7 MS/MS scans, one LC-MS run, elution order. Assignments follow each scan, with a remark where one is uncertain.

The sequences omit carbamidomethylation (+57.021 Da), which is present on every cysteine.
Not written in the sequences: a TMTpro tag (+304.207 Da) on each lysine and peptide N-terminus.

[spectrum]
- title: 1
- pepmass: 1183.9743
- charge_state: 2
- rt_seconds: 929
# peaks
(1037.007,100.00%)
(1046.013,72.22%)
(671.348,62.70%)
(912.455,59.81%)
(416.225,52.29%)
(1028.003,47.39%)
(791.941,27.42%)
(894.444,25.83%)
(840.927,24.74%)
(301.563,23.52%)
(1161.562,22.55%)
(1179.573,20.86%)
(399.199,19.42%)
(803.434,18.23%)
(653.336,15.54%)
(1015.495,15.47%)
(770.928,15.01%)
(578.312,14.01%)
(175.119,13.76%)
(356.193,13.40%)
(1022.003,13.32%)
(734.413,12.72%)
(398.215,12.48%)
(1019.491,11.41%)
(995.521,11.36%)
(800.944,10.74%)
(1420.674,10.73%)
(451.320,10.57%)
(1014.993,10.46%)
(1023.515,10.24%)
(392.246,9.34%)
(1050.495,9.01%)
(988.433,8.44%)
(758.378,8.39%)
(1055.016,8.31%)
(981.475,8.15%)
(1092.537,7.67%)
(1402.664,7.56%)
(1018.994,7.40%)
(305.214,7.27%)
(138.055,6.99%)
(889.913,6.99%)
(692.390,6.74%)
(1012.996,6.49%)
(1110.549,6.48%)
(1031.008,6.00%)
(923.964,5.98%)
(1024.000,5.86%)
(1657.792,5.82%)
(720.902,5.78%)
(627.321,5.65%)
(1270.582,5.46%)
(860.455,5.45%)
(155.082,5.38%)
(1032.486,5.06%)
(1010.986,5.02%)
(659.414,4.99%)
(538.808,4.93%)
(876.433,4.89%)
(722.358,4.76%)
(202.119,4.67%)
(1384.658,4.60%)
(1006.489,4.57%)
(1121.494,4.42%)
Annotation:
| m/z | ion |
|---|---|
| 175.119 | y1 |
| 416.225 | y4 |
| 671.348 | y7 |
| 758.378 | y8 |
| 912.455 | y10 |
| 392.246 | b1 |
| 578.312 | b3 |
| 734.413 | b4 |
| 1121.494 | b7 |
| 398.215 | y4-H2O |
| 399.199 | y4-NH3 |
| 653.336 | y7-H2O |
| 894.444 | y10-H2O |
| 981.475 | y11-H3PO4 |
| 803.434 | b5-H3PO4 |
| 860.455 | b6-H3PO4 |
| 1023.515 | b7-H3PO4 |
| 305.214 | tag ion |
Peptide: SGERS[Phospho]GYS[Phospho]S[Phospho]PGSPGTPGSR - 0.95
Calculated monoisotopic mass: 2365.9303 Da
Precursor error: +1.6 ppm
Backbone bonds with an ion: 9 of 18
Precursor neutral mass: 2365.934 Da

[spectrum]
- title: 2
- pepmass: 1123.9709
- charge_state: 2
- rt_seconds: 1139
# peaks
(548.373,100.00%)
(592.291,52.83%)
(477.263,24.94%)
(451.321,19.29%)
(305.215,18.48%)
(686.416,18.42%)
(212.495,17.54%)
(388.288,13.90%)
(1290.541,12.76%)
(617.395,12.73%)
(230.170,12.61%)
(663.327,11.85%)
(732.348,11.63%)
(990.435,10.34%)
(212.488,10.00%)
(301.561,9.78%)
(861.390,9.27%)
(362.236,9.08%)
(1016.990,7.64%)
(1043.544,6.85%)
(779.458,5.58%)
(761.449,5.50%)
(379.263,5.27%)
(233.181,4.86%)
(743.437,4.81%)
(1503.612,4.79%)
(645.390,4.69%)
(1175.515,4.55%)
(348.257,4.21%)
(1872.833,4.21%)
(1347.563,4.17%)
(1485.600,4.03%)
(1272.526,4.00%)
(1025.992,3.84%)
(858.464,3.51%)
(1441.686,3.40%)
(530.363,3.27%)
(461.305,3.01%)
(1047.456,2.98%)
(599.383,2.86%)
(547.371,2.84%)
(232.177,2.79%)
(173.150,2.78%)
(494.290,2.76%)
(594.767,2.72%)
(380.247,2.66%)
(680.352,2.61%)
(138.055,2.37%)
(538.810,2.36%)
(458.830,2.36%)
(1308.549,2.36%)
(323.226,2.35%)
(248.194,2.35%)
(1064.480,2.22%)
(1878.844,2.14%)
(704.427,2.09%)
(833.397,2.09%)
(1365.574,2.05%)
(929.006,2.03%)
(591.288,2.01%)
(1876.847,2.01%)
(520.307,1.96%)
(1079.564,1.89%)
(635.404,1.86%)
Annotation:
| m/z | ion |
|---|---|
| 451.321 | y1 |
| 548.373 | y2 |
| 362.236 | b1 |
| 477.263 | b2 |
| 592.291 | b3 |
| 663.327 | b4 |
| 530.363 | y2-H2O |
| 617.395 | y3-H3PO4 |
| 704.427 | y4-H3PO4 |
| 761.449 | y5-H3PO4 |
| 732.348 | b5-H3PO4 |
| 861.390 | b6-H3PO4 |
| 990.435 | b7-H3PO4 |
| 1047.456 | b8-H3PO4 |
| 1175.515 | b9-H3PO4 |
| 305.215 | tag ion |
Peptide: GDDAS[Phospho]EEGQNGSS[Phospho]PK picked at isotope +1 - 0.45 / GDDAS[Phospho]EEGQNGS[Phospho]SPK picked at isotope +1 - 0.20
These differ only in where the modification sits.
Precursor neutral mass: 2245.927 Da (M+1 peak)

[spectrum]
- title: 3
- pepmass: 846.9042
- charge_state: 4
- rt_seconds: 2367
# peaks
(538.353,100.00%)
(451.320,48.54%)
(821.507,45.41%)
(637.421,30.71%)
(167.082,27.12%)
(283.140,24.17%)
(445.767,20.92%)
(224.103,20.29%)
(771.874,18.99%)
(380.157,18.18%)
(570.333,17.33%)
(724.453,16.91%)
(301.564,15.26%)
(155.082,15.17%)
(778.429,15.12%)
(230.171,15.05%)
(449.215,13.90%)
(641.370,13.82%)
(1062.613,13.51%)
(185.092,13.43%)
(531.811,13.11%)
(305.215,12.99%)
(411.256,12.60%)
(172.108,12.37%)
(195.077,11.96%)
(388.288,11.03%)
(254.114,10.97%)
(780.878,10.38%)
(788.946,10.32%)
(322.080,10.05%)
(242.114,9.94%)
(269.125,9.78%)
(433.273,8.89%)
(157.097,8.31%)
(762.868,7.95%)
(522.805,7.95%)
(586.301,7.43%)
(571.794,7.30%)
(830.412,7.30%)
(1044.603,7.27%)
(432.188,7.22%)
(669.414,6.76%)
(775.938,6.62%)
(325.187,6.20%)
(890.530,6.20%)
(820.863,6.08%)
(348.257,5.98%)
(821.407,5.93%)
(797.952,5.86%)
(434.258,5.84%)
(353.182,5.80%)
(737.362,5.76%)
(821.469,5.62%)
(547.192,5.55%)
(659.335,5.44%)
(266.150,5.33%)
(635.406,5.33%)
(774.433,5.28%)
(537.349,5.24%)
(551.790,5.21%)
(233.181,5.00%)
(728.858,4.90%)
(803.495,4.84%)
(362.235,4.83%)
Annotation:
| m/z | ion |
|---|---|
| 451.320 | y1 |
| 538.353 | y2 |
| 637.421 | y3 |
| 724.453 | y4 |
| 821.507 | y5 |
| 411.256 | y5++ |
| 571.794 | y8++ |
| 362.235 | b1 |
| 433.273 | b2 |
| 570.333 | b3 |
| 641.370 | b4 |
| 778.429 | b5 |
| 803.495 | y5-H2O |
| 890.530 | y6-H3PO4 |
| 445.767 | y6-H3PO4++ |
| 1044.603 | y8-H3PO4 |
| 522.805 | y8-H3PO4++ |
| 551.790 | b9-H3PO4++ |
| 659.335 | b12-H3PO4++ |
| 155.082 | GP internal |
| 157.097 | PS-CO internal |
| 167.082 | PS-H2O internal |
| 185.092 | PS internal |
| 224.103 | SPG-H2O internal |
| 242.114 | SPG internal |
| 283.140 | PGQ internal |
| 322.080 | S[Phospho]GP internal |
| 305.215 | tag ion |
Peptide: GAHAHS[Phospho]GPTSAGSSSVPSPGQPGS[Phospho]PSVSK picked at isotope +1 - 0.25 / GAHAHSGPT[Phospho]SAGSSSVPSPGQPGS[Phospho]PSVSK picked at isotope +1 - 0.15 / GAHAHS[Phospho]GPTSAGSSSVPS[Phospho]PGQPGSPSVSK picked at isotope +1 - 0.15 / GAHAHSGPT[Phospho]SAGSSSVPS[Phospho]PGQPGSPSVSK picked at isotope +1 - 0.05
These differ only in where the modification sits.
Precursor neutral mass: 3383.588 Da (M+1 peak)

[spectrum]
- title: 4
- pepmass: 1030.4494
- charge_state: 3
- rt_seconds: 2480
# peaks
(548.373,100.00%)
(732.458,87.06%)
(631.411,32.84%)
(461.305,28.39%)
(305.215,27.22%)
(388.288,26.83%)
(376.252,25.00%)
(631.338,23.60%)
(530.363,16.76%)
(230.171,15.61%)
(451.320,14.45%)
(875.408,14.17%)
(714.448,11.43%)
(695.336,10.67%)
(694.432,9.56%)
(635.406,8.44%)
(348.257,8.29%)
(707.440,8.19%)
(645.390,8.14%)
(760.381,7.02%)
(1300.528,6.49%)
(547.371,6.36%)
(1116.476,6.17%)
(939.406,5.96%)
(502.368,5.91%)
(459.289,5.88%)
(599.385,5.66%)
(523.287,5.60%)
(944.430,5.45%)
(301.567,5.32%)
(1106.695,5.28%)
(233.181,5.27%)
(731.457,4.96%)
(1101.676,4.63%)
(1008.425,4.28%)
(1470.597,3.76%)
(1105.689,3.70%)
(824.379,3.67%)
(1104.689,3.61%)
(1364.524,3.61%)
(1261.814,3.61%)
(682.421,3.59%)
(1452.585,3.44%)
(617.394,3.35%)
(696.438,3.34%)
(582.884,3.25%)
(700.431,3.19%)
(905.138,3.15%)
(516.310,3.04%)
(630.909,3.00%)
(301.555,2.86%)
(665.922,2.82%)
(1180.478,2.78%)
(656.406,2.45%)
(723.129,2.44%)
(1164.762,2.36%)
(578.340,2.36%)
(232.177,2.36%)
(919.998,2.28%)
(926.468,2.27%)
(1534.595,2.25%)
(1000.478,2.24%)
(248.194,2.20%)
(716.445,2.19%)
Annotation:
| m/z | ion |
|---|---|
| 451.320 | y1 |
| 548.373 | y2 |
| 635.406 | y3 |
| 732.458 | y4 |
| 1164.762 | y5 |
| 582.884 | y5++ |
| 1261.814 | y6 |
| 631.411 | y6++ |
| 376.252 | b1 |
| 523.287 | b2 |
| 695.336 | b4 |
| 824.379 | b5 |
| 939.406 | b6 |
| 530.363 | y2-H2O |
| 617.394 | y3-H2O |
| 714.448 | y4-H2O |
| 665.922 | y7-H3PO4++ |
| 716.445 | y8-H3PO4++ |
| 459.289 | b2-CH4SO |
| 516.310 | b3-CH4SO |
| 631.338 | b4-CH4SO |
| 760.381 | b5-CH4SO |
| 875.408 | b6-CH4SO |
| 1008.425 | b7-H3PO4 |
| 1180.478 | b9-H3PO4 |
| 348.257 | a1 |
| 305.215 | tag ion |
Peptide: AM[Oxidation]GDEDS[Phospho]GDS[Phospho]DTS[Phospho]PKPSPK - 0.95
Calculated monoisotopic mass: 3088.3208 Da
Precursor error: +1.8 ppm
Backbone bonds with an ion: 11 of 18
Precursor neutral mass: 3088.326 Da

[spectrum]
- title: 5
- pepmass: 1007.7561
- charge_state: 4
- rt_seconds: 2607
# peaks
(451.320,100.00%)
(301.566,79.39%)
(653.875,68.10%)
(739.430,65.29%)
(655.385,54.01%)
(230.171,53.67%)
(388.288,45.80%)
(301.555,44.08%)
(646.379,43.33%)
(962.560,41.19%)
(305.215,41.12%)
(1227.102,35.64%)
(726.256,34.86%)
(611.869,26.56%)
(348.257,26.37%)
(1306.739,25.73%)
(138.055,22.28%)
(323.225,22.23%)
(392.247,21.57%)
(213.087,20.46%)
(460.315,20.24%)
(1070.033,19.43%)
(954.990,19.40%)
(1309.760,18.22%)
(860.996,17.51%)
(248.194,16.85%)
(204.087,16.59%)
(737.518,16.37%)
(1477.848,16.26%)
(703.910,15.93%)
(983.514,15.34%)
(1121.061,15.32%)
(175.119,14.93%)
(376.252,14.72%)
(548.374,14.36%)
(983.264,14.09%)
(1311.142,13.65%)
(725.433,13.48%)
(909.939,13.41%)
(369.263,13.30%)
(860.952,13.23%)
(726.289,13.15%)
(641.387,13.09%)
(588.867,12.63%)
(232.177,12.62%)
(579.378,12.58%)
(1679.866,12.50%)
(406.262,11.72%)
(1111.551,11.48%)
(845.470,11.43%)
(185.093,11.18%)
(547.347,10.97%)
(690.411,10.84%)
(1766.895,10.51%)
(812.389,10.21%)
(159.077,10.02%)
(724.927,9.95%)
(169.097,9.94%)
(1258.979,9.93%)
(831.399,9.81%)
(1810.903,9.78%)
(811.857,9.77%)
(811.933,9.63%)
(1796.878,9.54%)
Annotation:
| m/z | ion |
|---|---|
| 451.320 | y1 |
| 579.378 | y2 |
| 962.560 | y6 |
| 1306.739 | y9 |
| 653.875 | y9++ |
| 1070.033 | y19++ |
| 737.518 | b1 |
| 369.263 | b1++ |
| 690.411 | y3-NH3 |
| 1111.551 | y20-H2O++ |
| 460.315 | b3-H3PO4++ |
| 547.347 | b5-H3PO4++ |
| 611.869 | b6-H3PO4++ |
| 1309.760 | b7-H3PO4 |
| 655.385 | b7-H3PO4++ |
| 703.910 | b8-H3PO4++ |
| 1477.848 | b9-H3PO4 |
| 739.430 | b9-H3PO4++ |
| 845.470 | b11-H3PO4++ |
| 305.215 | tag ion |
Peptide: KLS[Phospho]SSESPAPDTGSSAASGEADTSRPGTQQK picked at isotope +1 - 0.75 / KLSSS[Phospho]ESPAPDTGSSAASGEADTSRPGTQQK picked at isotope +1 - 0.05 / KLSS[Phospho]SESPAPDTGSSAASGEADTSRPGTQQK picked at isotope +1 - 0.05
These differ only in where the modification sits.
Precursor neutral mass: 4026.995 Da (M+1 peak)

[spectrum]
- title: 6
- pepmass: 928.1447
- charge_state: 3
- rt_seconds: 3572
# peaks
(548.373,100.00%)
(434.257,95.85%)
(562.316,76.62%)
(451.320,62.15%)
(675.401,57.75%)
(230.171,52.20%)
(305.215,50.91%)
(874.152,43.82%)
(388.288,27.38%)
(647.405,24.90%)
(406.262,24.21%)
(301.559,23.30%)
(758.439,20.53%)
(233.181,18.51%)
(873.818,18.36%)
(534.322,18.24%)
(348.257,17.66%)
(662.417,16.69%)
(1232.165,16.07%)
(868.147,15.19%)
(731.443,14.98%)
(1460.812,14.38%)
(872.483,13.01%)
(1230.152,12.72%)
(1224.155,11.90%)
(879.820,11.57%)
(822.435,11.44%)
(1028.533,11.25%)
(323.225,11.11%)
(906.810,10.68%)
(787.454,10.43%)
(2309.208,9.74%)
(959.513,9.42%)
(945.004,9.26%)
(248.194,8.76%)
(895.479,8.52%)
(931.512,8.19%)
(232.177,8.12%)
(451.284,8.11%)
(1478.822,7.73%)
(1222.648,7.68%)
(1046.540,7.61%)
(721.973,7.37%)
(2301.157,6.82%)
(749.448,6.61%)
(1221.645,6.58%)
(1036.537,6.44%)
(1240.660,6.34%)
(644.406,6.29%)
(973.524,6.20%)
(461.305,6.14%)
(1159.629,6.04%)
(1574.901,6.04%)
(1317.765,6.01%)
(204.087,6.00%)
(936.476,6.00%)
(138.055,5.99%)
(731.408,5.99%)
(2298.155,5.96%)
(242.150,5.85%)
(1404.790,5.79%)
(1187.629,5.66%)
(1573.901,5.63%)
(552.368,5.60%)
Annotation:
| m/z | ion |
|---|---|
| 451.320 | y1 |
| 548.373 | y2 |
| 662.417 | y3 |
| 749.448 | y4 |
| 434.257 | b1 |
| 562.316 | b2 |
| 675.401 | b3 |
| 822.435 | b4 |
| 936.476 | b5 |
| 644.406 | y3-H2O |
| 731.443 | y4-H2O |
| 1460.812 | y12-H3PO4 |
| 1573.901 | y13-H3PO4 |
| 787.454 | y13-H3PO4++ |
| 931.512 | y16-H3PO4++ |
| 758.439 | b4-CH4SO |
| 872.483 | b5-CH4SO |
| 959.513 | b6-CH4SO |
| 1046.540 | b7-CH4SO |
| 1159.629 | b8-CH4SO |
| 406.262 | a1 |
| 534.322 | a2 |
| 647.405 | a3 |
| 242.150 | QL internal |
| 305.215 | tag ion |
| 1574.901 | y13-H3PO4 iso1 |
Peptide: EQLM[Oxidation]NSSLGSGTAS[Phospho]LRSNPK picked at isotope +1 - 0.25 / EQLM[Oxidation]NSSLGS[Phospho]GTASLRSNPK picked at isotope +1 - 0.15 / EQLM[Oxidation]NS[Phospho]SLGSGTASLRSNPK picked at isotope +1 - 0.15 / EQLM[Oxidation]NSSLGSGT[Phospho]ASLRSNPK picked at isotope +1 - 0.15
These differ only in where the modification sits.
Precursor neutral mass: 2781.412 Da (M+1 peak)

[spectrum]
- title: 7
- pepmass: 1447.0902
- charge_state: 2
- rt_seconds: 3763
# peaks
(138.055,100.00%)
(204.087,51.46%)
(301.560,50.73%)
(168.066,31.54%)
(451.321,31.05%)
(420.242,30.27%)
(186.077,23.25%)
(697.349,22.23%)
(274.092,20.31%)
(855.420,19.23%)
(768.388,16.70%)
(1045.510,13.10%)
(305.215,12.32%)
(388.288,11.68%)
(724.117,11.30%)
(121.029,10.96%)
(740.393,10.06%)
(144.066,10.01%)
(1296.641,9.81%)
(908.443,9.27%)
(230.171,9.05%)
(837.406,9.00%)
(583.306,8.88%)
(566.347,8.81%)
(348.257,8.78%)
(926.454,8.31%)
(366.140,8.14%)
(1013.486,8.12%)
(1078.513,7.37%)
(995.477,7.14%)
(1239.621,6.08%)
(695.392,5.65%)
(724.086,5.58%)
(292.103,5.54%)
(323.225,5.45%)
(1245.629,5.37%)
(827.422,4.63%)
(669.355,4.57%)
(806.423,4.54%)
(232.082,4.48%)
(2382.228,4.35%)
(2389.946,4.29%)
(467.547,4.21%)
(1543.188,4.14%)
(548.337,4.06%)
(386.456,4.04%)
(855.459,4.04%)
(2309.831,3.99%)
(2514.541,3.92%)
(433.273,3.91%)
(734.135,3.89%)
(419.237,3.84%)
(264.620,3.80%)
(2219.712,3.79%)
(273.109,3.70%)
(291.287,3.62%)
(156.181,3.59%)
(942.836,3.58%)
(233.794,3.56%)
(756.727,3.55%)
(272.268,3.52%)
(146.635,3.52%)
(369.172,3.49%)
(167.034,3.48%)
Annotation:
| m/z | ion |
|---|---|
| 451.321 | y1 |
| 566.347 | y2 |
| 695.392 | y3 |
| 420.242 | b1 |
| 583.306 | b2 |
| 697.349 | b3 |
| 768.388 | b4 |
| 855.420 | b5 |
| 926.454 | b6 |
| 1013.486 | b7 |
| 548.337 | y2-H2O |
| 806.423 | y4-H2O |
| 837.406 | b5-H2O |
| 908.443 | b6-H2O |
| 995.477 | b7-H2O |
| 1296.641 | b10-H3PO4 |
| 2309.831 | b17-H2O |
| 669.355 | a3 |
| 740.393 | a4 |
| 827.422 | a5 |
| 305.215 | tag ion |
Peptide: DYNASASTIS[Phospho]PPS[Phospho]S[Phospho]M[Oxidation]EEDK - 0.50 / DYNASAST[Phospho]ISPPS[Phospho]S[Phospho]M[Oxidation]EEDK - 0.30 / DYNASAST[Phospho]IS[Phospho]PPSS[Phospho]M[Oxidation]EEDK - 0.05
These differ only in where the modification sits.
Precursor neutral mass: 2892.166 Da

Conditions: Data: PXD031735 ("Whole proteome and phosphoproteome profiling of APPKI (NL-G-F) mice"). Derived from Mus musculus. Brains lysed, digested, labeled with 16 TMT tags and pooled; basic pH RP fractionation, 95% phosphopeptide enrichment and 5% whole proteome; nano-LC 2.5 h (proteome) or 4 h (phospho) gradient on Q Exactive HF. Experimental condition: material: brain. The proteins had been digested by trypsin. Acquired on Q Exactive HF with HCD.